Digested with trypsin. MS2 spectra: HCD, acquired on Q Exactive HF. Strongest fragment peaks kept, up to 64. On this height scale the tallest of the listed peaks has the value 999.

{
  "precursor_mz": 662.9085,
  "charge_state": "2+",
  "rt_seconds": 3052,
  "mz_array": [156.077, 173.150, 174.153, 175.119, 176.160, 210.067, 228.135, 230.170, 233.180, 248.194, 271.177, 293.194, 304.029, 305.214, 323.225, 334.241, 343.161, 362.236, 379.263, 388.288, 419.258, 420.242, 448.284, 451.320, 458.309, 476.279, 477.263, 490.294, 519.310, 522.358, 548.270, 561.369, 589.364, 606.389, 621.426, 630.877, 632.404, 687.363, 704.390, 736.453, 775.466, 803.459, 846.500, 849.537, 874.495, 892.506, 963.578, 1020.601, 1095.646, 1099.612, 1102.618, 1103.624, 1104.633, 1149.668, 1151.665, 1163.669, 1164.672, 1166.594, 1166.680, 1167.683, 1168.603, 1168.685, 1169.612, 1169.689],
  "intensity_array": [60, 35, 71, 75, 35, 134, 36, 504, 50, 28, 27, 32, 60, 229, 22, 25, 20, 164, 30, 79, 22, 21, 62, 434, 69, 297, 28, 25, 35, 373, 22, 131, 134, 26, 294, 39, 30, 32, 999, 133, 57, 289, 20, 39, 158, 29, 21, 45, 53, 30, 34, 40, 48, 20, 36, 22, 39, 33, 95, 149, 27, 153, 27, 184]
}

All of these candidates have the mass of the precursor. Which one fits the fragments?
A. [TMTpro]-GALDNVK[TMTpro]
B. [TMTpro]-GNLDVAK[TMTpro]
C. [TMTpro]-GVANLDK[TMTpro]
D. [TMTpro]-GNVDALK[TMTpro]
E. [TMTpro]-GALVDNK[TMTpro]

The peptide is [TMTpro]-GNLDVAK[TMTpro] (B).

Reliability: secure
What each peak is: 228.135 is int NL, 305.214 is whole tag, 334.241 is a1, 343.161 is int NLD, 362.236 is b1, 448.284 is a2, 451.320 is y1, 476.279 is b2, 522.358 is y2, 561.369 is a3, 589.364 is b3, 621.426 is y3, 687.363 is b4-NH3, 704.390 is b4, 736.453 is y4, 775.466 is a5, 803.459 is b5, 846.500 is a6, 849.537 is y5, 874.495 is b6, 963.578 is y6